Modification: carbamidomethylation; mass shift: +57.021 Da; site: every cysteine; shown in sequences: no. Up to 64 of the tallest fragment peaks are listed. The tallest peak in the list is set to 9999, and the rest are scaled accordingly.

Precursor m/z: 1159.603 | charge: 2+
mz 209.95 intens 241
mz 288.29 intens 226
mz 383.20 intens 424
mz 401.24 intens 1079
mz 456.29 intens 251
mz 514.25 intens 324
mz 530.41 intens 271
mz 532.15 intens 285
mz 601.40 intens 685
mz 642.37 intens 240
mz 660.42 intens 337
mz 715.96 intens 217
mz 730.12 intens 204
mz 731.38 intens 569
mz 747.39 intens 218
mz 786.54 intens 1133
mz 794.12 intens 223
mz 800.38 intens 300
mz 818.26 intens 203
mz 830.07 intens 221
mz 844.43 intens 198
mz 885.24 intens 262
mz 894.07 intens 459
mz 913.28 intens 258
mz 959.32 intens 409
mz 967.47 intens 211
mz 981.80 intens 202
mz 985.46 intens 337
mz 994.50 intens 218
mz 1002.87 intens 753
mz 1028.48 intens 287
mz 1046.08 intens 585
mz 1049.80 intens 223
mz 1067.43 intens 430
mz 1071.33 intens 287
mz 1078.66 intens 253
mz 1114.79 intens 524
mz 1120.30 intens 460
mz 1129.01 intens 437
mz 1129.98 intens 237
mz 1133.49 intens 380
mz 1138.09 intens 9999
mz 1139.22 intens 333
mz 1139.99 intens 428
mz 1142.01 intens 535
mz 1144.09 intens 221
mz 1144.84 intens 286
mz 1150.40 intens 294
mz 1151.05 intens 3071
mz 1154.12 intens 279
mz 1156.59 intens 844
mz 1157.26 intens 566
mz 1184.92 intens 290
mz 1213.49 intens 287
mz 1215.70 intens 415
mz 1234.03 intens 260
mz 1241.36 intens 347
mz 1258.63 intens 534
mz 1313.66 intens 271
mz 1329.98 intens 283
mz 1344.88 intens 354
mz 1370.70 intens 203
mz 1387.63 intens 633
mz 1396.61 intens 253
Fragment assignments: 288.29: y2 +LR, 530.41: y4 +EL, 601.40: y5 +A, 786.54: y7 +GK, 1028.48: y9 +AK(+43.01), 1258.63: y11 +TE, 1387.63: y12 +E, 830.07: y15^2 +ASL, 894.07: y16^2 +Q, 532.15: b5, 660.42: b6 +Q, 731.38: b7 +A, 818.26: b8 +S, 1370.70: y12-NH3, 514.25: b5-H2O, 642.37: b6-H2O, 800.38: b8-H2O, 401.24: b4 or y3, 1151.05: precursor-H2O^2
Candidate: ALESMQASLETEAK(+43.01)GKAELLR [75%] / ALESMQASLETEAKGK(+43.01)AELLR [5%] / none of these [20%]

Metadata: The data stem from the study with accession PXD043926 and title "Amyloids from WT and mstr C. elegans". Source organism: Caenorhabditis elegans. Recorded for this sample: strain: N2; genotype: wild type; material: whole worms; time: young adult; extract: amyloid enrichment (water-recovered, NaCl-precipitated insoluble fraction). For digestion, trypsin was used. Mass spectrometer: Orbitrap Fusion Lumos. Fragmentation method: HCD. Expect fragment mass errors of up to 0.5 m/z.